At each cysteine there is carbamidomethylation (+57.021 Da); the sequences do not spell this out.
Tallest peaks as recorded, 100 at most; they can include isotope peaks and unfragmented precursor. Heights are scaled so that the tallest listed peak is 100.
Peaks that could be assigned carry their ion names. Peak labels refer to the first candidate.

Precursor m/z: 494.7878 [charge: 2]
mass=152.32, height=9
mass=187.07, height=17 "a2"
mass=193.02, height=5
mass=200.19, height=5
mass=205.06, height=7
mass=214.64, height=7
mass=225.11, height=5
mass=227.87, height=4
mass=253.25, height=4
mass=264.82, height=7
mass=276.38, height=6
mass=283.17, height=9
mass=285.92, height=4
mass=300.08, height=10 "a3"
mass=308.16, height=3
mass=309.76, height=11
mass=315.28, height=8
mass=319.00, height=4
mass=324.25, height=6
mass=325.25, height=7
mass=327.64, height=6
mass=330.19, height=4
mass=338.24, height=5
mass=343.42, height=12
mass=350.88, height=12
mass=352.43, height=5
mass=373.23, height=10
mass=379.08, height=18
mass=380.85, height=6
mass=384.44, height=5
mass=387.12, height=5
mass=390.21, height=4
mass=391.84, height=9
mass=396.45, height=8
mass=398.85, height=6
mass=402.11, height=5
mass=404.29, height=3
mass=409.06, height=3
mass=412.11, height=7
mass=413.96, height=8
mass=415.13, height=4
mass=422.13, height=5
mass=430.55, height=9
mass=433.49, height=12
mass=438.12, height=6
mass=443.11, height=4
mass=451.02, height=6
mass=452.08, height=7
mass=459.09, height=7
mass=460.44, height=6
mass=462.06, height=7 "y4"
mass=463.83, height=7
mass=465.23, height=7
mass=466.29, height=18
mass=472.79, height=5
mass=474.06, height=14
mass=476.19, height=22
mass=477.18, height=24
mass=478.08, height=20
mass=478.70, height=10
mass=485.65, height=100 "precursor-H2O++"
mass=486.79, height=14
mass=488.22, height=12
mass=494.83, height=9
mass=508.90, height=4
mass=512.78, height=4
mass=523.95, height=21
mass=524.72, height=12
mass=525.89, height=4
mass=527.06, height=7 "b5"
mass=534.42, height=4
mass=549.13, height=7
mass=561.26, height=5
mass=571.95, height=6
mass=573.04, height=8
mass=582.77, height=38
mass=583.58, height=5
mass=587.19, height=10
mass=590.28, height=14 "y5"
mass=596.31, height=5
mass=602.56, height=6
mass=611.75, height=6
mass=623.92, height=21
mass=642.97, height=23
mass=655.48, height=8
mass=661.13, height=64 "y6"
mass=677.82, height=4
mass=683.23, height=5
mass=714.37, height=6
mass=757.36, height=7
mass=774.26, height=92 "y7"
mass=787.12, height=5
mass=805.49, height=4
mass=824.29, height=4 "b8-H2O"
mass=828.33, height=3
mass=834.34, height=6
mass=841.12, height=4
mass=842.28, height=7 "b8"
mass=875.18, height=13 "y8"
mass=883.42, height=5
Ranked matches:
* ITIAQSVEK (0.99)
Mods: none; Calculated monoisotopic mass: 987.5601 Da; Mass error: +1.0 ppm; Order taken from the database: S6-E8

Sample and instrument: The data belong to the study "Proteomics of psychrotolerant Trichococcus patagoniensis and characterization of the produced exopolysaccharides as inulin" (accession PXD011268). The sample was prepared from Trichococcus patagoniensis. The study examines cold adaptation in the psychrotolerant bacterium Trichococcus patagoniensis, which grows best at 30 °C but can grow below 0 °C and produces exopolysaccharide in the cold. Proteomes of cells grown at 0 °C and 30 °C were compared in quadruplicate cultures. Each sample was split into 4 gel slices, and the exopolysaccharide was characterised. Cells lysed by French press; 40 µg protein run briefly on SDS gel, Coomassie stained, reduced and carbamidomethylated, cut into 4 slices, in-gel trypsin digestion; nanoLC–LTQ-Orbitrap XL MS/MS. Digested with trypsin. Fragmentation method: CID. Expect fragment mass errors of up to 0.5 m/z.